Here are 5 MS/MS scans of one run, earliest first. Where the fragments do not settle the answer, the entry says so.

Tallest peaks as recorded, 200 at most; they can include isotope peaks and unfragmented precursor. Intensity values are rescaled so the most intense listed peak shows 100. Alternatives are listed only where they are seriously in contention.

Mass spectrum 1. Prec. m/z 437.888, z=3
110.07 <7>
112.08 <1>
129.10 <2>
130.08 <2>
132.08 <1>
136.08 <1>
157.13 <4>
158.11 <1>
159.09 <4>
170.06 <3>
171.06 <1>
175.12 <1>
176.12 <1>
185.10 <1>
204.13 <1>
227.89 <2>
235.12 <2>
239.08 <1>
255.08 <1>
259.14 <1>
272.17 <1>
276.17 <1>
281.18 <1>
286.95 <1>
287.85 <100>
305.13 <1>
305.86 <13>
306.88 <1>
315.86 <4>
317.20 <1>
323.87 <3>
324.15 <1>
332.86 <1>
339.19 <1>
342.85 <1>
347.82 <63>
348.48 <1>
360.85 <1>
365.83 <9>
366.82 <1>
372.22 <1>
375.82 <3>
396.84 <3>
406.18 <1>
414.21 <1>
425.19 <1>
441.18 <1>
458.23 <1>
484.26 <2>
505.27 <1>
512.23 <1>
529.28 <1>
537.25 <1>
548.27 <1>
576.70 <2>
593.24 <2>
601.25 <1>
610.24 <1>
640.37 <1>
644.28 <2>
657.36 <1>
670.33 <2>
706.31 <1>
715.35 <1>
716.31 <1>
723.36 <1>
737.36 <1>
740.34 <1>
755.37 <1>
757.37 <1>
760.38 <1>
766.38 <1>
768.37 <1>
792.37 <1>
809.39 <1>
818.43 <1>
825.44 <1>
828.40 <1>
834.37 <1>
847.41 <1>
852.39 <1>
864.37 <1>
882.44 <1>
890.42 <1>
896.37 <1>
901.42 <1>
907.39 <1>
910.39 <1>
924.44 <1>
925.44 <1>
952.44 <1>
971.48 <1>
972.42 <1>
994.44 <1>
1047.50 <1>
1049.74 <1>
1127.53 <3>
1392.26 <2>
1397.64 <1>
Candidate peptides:
1. AIWDRADAHTR (moderate)
2. AVWERADAHTR (very low)
Measured neutral mass: 1310.642 Da
Matched peaks, taking the likeliest candidate:
m/z 110.07: immonium H
m/z 157.13: a2
m/z 159.09: immonium W
m/z 1127.53: y9
m/z 130.08: y2-NH3²⁺
m/z 484.26: y4
m/z 670.33: y6
m/z 175.12: y1
m/z 276.17: y2
m/z 414.21: y10³⁺
m/z 259.14: y2-NH3
m/z 809.39: y7-NH3
m/z 828.40: b7
m/z 924.44: y8-NH3

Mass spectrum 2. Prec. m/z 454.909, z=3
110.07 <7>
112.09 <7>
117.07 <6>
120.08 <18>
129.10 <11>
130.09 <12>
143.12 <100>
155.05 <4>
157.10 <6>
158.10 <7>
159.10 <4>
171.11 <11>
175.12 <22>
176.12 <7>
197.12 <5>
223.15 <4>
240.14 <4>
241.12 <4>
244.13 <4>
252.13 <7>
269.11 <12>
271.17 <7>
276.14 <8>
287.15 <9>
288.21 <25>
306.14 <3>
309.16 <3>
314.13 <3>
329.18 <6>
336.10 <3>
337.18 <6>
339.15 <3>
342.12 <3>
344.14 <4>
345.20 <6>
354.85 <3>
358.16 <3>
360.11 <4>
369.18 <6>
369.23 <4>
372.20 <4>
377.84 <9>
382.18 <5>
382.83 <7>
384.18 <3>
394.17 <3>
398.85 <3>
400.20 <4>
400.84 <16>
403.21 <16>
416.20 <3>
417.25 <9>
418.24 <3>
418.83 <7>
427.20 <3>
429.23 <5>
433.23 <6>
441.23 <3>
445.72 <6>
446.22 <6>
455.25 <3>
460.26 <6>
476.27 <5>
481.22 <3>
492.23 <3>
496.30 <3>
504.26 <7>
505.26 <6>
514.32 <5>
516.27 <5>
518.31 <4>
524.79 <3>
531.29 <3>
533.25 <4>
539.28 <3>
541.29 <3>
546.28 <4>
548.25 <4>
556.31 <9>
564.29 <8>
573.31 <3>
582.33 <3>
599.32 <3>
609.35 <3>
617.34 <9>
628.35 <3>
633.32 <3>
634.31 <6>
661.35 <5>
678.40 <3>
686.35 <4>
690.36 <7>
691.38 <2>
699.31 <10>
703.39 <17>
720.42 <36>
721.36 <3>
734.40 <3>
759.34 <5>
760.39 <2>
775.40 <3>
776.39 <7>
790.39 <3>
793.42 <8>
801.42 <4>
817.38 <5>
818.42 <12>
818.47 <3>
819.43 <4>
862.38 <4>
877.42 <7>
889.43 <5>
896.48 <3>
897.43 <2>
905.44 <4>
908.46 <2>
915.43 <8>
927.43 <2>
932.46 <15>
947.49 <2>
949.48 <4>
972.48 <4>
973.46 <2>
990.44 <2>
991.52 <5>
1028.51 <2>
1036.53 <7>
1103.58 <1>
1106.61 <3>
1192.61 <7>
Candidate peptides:
1. GLSGVNDFRELR (very high)
Mods: none; Calculated monoisotopic mass: 1361.7052 Da; Bond coverage: 6 of 11; From protein: Acetate kinase (ackA, P77845); Measured neutral mass: 1361.705 Da
Matched peaks:
m/z 143.12: a2
m/z 720.42: y5
m/z 288.21: y2
m/z 175.12: y1
m/z 120.08: immonium F
m/z 703.39: y5-NH3
m/z 932.46: y7-NH3
m/z 818.42: y6-NH3
m/z 171.11: b2
m/z 556.31: y4-NH3
m/z 417.25: y3
m/z 112.09: immonium R-NH3
m/z 158.10: y1-NH3
m/z 1192.61: y10
m/z 271.17: y2-NH3
m/z 516.27: y8-NH3²⁺
m/z 240.14: b3-H2O
m/z 949.48: y7

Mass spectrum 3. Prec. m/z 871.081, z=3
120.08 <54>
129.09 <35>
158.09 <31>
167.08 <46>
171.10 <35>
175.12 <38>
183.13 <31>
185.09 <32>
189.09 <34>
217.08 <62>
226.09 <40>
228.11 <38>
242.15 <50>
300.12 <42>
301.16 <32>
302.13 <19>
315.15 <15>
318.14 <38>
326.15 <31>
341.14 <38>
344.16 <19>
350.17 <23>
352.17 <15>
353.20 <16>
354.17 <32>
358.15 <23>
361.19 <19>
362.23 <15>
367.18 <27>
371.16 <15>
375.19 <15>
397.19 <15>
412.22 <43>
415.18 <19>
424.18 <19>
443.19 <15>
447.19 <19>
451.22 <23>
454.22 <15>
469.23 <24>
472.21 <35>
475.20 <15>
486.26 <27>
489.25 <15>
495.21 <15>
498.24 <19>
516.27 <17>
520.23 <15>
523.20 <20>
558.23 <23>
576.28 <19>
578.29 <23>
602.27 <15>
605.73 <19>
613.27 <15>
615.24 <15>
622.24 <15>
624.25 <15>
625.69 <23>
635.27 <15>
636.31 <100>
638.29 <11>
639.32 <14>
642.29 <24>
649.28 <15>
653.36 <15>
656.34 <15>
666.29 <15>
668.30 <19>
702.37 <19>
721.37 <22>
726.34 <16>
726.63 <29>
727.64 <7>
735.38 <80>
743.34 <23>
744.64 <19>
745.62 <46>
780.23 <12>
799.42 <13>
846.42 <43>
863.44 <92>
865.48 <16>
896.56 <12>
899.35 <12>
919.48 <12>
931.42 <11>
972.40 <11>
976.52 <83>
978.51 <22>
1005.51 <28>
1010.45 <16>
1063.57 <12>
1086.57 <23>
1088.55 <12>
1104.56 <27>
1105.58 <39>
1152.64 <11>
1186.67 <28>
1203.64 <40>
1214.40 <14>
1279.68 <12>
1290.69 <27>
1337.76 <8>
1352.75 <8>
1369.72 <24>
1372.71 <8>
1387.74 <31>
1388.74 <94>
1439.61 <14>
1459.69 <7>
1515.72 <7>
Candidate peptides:
1. SETFTTAEDNQPSVQIQVFQGER (very high)
Mods: none; Calculated monoisotopic mass: 2610.2198 Da; Bond coverage: 11 of 22; From protein: Chaperone protein DnaK (dnaK, Q8NLY6); Measured neutral mass: 2610.221 Da
Matched peaks:
m/z 636.31: y5
m/z 863.44: y7
m/z 976.52: y8
m/z 735.38: y6
m/z 217.08: b2
m/z 120.08: immonium F
m/z 412.22: internal-QPSV
m/z 846.42: y7-NH3
m/z 300.12: b3-H2O
m/z 1203.64: y10
m/z 472.21: y4-NH3
m/z 189.09: a2
m/z 158.09: y1-NH3
m/z 1387.74: y12
m/z 1104.56: y9
m/z 1290.69: y11
m/z 1369.72: y12-H2O
m/z 1086.57: y9-H2O
m/z 361.19: y3
m/z 447.19: b4-H2O
m/z 344.16: y3-NH3
m/z 489.25: y4
m/z 649.28: b6-H2O
m/z 653.36: internal-PSVQIQ

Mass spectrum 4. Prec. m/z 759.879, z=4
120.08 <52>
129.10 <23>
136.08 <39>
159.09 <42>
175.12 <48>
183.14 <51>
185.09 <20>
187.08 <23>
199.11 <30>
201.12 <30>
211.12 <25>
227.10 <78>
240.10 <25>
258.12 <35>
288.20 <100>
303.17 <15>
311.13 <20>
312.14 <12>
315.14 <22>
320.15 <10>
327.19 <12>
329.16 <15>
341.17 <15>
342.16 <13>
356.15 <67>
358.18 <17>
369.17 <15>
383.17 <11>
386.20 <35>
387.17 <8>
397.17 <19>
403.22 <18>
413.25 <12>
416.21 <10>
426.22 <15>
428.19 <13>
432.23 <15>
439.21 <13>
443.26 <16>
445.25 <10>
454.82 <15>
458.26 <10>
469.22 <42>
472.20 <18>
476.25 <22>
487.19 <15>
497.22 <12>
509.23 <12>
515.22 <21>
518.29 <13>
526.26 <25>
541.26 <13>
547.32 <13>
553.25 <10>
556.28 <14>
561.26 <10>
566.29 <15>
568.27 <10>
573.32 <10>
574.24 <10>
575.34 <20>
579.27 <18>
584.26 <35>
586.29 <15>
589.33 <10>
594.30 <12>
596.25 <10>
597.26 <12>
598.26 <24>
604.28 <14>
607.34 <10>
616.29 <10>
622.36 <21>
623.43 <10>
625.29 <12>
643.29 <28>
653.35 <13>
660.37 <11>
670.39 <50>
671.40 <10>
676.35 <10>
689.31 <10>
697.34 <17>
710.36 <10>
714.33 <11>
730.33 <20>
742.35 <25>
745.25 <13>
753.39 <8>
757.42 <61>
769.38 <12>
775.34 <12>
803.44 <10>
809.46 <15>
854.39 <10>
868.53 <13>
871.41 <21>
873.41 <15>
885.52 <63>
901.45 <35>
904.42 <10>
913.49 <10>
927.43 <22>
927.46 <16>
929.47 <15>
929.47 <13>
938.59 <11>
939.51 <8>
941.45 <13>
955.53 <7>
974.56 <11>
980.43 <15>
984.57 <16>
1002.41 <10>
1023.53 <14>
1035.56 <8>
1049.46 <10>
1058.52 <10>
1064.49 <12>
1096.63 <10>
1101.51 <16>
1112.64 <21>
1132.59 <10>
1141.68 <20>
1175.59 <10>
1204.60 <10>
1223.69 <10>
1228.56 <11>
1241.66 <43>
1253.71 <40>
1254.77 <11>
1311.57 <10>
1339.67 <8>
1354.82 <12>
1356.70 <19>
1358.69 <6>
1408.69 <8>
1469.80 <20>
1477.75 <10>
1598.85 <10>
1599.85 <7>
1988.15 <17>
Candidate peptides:
1. EVGEQAWAMPLPEELDEQVKSPVADLR (high)
Mods: none; Calculated monoisotopic mass: 3035.4910 Da; Bond coverage: 11 of 26; From protein: Probable cytosol aminopeptidase (pepA, Q8NNJ4); Measured neutral mass: 3035.487 Da
Matched peaks:
m/z 288.20: y2
m/z 356.15: internal-PEE
m/z 885.52: y8
m/z 757.42: y7
m/z 670.39: y6
m/z 175.12: y1
m/z 159.09: immonium W
m/z 584.26: internal-PEELD
m/z 386.20: y3-NH3
m/z 1112.64: y10
m/z 871.41: b8
m/z 1469.80: y13
m/z 397.17: b4-H2O
m/z 1356.70: y12
m/z 472.20: internal-DEQV
m/z 984.57: y9
m/z 443.26: y8²⁺
m/z 566.29: internal-PLPEE
m/z 329.16: internal-AWA
m/z 653.35: y6-NH3
m/z 327.19: y6-NH3²⁺
m/z 597.26: b6-NH3
m/z 1598.85: y14
m/z 1223.69: y11-H2O
m/z 1339.67: y12-NH3
m/z 1599.85: y14 M+1

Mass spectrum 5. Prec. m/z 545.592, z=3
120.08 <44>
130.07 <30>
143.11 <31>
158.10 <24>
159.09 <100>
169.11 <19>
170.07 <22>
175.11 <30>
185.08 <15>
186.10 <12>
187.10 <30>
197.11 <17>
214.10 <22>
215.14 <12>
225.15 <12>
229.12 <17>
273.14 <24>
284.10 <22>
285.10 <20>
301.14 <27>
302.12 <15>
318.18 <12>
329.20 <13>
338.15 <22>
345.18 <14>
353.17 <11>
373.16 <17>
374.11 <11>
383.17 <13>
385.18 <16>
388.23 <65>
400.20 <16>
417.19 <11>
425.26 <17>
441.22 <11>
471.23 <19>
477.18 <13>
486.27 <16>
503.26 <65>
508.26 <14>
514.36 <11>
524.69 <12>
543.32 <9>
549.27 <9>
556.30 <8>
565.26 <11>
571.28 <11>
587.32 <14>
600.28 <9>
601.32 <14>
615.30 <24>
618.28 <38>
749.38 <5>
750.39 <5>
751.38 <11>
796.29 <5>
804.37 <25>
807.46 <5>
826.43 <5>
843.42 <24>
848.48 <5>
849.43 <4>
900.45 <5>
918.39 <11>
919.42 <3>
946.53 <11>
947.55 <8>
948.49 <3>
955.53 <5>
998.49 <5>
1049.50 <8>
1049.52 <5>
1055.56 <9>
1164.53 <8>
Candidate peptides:
1. AVWNVFNWDDAAAR (high)
Mods: none; Calculated monoisotopic mass: 1633.7637 Da; Bond coverage: 6 of 13; From protein: Superoxide dismutase (Cgl2927, Q9APY3); Measured neutral mass: 1633.754 Da
Matched peaks:
m/z 159.09: immonium W
m/z 388.23: y4
m/z 503.26: y5
m/z 120.08: immonium F
m/z 618.28: y6
m/z 301.14: y6-NH3²⁺
m/z 804.37: y7
m/z 471.23: b4
m/z 329.20: a3
m/z 918.39: y8
m/z 600.28: y6-H2O
m/z 1164.53: y10

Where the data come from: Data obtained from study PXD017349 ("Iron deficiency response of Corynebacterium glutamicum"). Organism of origin: Corynebacterium glutamicum ATCC 13032. Cells disrupted by bead beating; soluble proteins digested in solution with trypsin; ultrafiltered through a 10 kDa filter; nanoLC-MS/MS shotgun (DDA) and SWATH-MS on a TripleTOF 6600. The peptides result from digestion with trypsin. Instrument = TripleTOF 6600.